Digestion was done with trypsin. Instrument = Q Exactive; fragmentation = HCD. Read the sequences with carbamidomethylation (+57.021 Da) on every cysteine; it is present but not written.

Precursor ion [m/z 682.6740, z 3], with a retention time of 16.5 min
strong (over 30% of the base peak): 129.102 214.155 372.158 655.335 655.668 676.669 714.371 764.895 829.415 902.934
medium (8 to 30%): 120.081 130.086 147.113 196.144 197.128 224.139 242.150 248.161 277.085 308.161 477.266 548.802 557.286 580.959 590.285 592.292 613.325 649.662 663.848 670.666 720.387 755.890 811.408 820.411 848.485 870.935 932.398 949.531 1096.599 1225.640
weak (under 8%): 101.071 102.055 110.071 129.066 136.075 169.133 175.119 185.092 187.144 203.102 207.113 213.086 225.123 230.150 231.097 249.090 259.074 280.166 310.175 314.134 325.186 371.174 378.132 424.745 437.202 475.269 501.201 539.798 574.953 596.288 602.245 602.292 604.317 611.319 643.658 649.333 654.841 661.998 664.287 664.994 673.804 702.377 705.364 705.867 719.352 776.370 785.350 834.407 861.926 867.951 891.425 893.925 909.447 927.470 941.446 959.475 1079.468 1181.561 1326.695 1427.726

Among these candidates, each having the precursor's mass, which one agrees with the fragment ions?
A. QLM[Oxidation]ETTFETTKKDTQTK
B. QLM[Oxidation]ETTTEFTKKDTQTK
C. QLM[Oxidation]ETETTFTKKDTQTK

Option: B; peptide: QLM[Oxidation]ETTTEFTKKDTQTK. The number of matched b and y ions is 18 for A, 22 for B and 18 for C.

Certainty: 99%
Matched peaks: 101.071 a1, 102.055 E immonium, 120.081 F immonium, 129.102 y1-H2O, 130.086 y1-NH3, 147.113 y1, 185.092 internal TT-H2O, 203.102 internal TT, 213.086 internal ET-H2O, 214.155 a2, 224.139 b2-H2O, 225.123 b2-NH3, 230.150 y2-H2O, 231.097 internal ET, 242.150 b2, 248.161 y2, 249.090 internal M[Oxidation]E-CO, 259.074 internal M[Oxidation]E-H2O, 277.085 internal M[Oxidation]E, 325.186 b3-CH4SO, 371.174 b3-H2O, 372.158 b3-NH3, 378.132 internal M[Oxidation]ET, 424.745 y7^2, 475.269 y8^2, 477.266 y4, 501.201 b4-NH3, 539.798 y9-H2O^2, 548.802 y9^2, 592.292 y5, 602.245 b5-NH3, 602.292 y15^3, 604.317 y10-H2O^2, 613.325 y10^2, 654.841 y11-H2O^2, 655.335 y11-NH3^2, 663.848 y11^2, 676.669 p-H2O^3, 702.377 y6-H2O, 705.364 y12-H2O^2, 705.867 y12-H2O^2 13C, 714.371 y12^2, 719.352 b12-NH3^2, 720.387 y6, 755.890 y13-H2O^2, 764.895 y13^2, 776.370 b13-H2O^2, 820.411 y14-H2O^2, 829.415 y14^2, 848.485 y7, 870.935 y15-CH4SO^2, 893.925 y15-H2O^2, 902.934 y15^2, 932.398 b8-H2O, 941.446 b16-H2O^2, 949.531 y8, 959.475 y16^2, 1079.468 b9-H2O, 1096.599 y9, 1225.640 y10, 1326.695 y11, 1427.726 y12